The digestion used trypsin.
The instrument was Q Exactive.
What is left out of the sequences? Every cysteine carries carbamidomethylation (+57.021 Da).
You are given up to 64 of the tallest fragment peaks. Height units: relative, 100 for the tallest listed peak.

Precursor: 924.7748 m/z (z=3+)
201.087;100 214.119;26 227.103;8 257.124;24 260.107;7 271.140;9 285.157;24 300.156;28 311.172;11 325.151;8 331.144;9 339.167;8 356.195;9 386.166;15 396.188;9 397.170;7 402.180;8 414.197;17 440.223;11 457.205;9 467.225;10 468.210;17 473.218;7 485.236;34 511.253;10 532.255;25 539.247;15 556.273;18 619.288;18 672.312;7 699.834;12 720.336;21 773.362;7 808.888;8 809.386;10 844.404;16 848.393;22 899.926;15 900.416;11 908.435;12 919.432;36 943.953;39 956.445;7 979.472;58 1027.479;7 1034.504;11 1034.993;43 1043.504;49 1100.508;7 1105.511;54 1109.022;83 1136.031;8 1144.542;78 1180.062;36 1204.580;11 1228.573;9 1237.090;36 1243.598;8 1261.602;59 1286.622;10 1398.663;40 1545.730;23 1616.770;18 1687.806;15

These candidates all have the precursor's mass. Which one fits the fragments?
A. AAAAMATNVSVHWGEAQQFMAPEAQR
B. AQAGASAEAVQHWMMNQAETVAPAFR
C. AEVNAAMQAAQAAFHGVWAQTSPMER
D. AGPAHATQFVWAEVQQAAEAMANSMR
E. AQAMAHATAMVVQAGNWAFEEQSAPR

C

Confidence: confident, 99%
Marked peaks: b2 at 201.09, internal-VN at 214.12, internal-NAA at 257.12, internal-MQ at 260.11, internal-QAA at 271.14, internal-VNA at 285.16, b3 at 300.16, internal-AMQ at 331.14, internal-VNAA at 356.20, b4-H2O at 396.19, b4-NH3 at 397.17, internal-AAMQ at 402.18, b4 at 414.20, b5-H2O at 467.23, b5-NH3 at 468.21, b5 at 485.24, y4 at 532.26, b6-NH3 at 539.25, b6 at 556.27, y5 at 619.29, y12^2+ at 699.83, y6 at 720.34, y13^2+ at 773.36, y14^2+ at 808.89, y14^2+ M+1 at 809.39, y15^2+ at 844.40, y7 at 848.39, y16-NH3^2+ at 899.93, y16-NH3^2+ M+1 at 900.42, y16^2+ at 908.44, y8 at 919.43, y17^2+ at 943.95, y18^2+ at 979.47, y19-H2O^2+ at 1034.50, y19-NH3^2+ at 1034.99, y19^2+ at 1043.50, y20-NH3^2+ at 1100.51, y9 at 1105.51, y20^2+ at 1109.02, y21-NH3^2+ at 1136.03, y21^2+ at 1144.54, y22^2+ at 1180.06, y10 at 1204.58, y23-NH3^2+ at 1228.57, y23^2+ at 1237.09, y11-H2O at 1243.60, y11 at 1261.60, y24^2+ at 1286.62, y12 at 1398.66, y13 at 1545.73, y14 at 1616.77, y15 at 1687.81